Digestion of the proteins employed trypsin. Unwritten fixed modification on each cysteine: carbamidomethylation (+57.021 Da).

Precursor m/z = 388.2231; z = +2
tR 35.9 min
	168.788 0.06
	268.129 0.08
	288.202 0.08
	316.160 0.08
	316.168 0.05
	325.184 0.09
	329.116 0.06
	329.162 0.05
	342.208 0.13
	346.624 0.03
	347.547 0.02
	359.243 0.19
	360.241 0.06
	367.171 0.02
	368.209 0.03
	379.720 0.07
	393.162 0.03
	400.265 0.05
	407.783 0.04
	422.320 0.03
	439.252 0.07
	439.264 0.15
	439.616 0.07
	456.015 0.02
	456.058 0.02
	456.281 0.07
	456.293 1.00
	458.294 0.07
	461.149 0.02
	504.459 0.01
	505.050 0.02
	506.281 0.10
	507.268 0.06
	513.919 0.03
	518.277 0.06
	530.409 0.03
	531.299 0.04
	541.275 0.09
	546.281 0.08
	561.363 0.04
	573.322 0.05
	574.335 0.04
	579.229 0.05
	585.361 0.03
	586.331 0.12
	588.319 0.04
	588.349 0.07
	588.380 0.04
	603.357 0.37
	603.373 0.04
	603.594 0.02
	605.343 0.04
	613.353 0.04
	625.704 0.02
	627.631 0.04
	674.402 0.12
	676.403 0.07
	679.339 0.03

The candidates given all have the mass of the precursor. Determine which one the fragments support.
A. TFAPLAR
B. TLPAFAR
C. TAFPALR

It is C, TAFPALR.

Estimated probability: 90%
Labelled peaks: 288.20 -> y2, 359.24 -> y3, 456.29 -> y4, 603.36 -> y5, 674.40 -> y6, 342.21 -> y3-17, 439.26 -> y4-17, 586.33 -> y5-17, 379.72 -> p-17^2, 316.17 -> int(AFP)